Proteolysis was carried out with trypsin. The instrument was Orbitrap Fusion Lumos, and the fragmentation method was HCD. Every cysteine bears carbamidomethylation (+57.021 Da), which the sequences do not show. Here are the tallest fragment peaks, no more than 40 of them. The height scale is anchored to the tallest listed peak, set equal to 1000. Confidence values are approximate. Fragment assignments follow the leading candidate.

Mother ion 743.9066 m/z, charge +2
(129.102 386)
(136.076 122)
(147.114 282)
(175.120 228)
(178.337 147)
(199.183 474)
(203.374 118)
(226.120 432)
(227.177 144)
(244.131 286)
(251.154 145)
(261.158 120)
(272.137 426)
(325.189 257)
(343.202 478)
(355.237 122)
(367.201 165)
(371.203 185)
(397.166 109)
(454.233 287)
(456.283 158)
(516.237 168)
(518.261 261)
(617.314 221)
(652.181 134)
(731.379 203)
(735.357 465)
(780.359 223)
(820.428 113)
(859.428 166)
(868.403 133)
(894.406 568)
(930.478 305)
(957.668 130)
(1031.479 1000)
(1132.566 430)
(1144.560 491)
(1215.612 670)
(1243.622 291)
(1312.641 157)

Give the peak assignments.
y1 147.114
y2 261.158
y4 518.261
y6 731.379
y7 859.428
y8 930.478
y10 1132.566
b2 227.177
b3 355.237
b4 456.283
y1-H2O 129.102
y2-NH3 244.131
a2 199.183
internal IQT-H2O 325.189
internal IQT 343.202

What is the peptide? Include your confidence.
IIQTTAQNVEQNK [0.99]

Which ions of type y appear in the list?
y1, y2, y4, y6, y7, y8 and y10.

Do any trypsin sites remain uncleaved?
Missed cleavages: none.

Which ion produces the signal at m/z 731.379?
m/z 731.379 is identified as y6, representing the last 6 residues (NVEQNK), charge 1+.

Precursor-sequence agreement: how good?
The calculated m/z is 743.8966, so the error is +13.4 ppm.